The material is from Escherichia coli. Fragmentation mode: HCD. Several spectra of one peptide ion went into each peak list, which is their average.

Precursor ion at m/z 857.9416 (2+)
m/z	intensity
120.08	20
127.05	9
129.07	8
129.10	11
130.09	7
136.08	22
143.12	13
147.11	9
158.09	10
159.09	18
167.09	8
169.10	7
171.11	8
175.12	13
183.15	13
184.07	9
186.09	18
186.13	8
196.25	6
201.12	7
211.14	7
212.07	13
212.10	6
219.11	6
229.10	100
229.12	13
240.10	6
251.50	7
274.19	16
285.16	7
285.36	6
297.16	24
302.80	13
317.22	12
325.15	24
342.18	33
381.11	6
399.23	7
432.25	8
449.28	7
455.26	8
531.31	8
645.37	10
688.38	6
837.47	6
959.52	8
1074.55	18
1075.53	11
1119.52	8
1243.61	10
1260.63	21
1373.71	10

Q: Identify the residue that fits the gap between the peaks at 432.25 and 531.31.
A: The gap amounts to 99.06; the matching residue is valine (V) at residue mass 99.07.

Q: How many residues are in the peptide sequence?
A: Number of residues: 15.

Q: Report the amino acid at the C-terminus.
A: K = lysine.

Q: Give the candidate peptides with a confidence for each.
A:
* [Carbamidomethyl]-NGLLWDNSLNVDGIK: 99%

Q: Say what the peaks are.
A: 129.10 is y1-H2O, 130.09 is y1-NH3, 143.12 is internal GL-CO, 147.11 is y1, 159.09 is imm(W), 171.11 is internal GL, 201.12 is internal SL, 212.07 is b2-NH3, 229.10 is b2, 317.22 is y3, 325.15 is b3-NH3, 342.18 is b3, 432.25 is y4, 455.26 is b4, 531.31 is y5, 959.52 is y9, 1074.55 is y10, 1243.61 is y11-NH3, 1260.63 is y11, 1373.71 is y12

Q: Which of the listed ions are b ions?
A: b2, b3 and b4.